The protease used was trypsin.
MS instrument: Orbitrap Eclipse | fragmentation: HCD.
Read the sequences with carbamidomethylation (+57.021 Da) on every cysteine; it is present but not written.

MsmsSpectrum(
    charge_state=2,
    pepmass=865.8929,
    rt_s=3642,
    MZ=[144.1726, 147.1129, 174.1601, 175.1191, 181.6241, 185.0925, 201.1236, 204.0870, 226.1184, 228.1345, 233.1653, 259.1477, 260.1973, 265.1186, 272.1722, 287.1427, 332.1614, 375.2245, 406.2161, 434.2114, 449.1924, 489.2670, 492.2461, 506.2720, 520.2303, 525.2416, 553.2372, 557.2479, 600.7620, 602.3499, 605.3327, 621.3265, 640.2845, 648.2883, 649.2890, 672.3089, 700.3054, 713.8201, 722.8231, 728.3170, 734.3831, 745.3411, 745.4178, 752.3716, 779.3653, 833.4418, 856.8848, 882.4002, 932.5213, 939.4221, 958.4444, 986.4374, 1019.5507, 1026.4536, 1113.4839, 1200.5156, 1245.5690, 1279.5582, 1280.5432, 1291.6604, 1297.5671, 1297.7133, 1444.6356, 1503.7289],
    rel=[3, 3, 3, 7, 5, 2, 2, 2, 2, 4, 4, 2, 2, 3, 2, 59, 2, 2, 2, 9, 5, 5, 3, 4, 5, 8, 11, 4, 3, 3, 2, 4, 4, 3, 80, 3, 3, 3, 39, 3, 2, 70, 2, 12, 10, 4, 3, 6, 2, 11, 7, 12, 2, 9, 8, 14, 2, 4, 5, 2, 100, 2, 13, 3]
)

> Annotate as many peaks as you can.
175.1191 [y1 +R], 449.1924 [y4 +GGC], 520.2303 [y5 +A], 648.2883 [y7 +GA], 745.3411 [y8 +P], 882.4002 [y9 +H], 939.4221 [y10 +G], 1026.4536 [y11 +S], 1113.4839 [y12 +S], 557.2479 [y12++], 1200.5156 [y13 +S], 600.7620 [y13++], 1297.5671 [y14 +P], 649.2890 [y14++], 1444.6356 [y15 +F], 722.8231 [y15++], 779.3653 [y16++ +I], 287.1427 [b2 +[+42.0106]-MI], 434.2114 [b3 +F], 986.4374 [b9], 728.3170 [y8-NH3], 1279.5582 [y14-H2O], 1280.5432 [y14-NH3], 640.2845 [y14-H2O++], 713.8201 [y15-H2O++], 259.1477 [a2], 406.2161 [a3], 958.4444 [a9], 856.8848 [parent-H2O++], 185.0925 [internal PS], 226.1184 [internal PGA], 332.1614 [internal FPS], 553.2372 [internal PSSSGH]

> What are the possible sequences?
[+42.0106]-MIFPSSSGHPGAAGGCR
Certainty: secure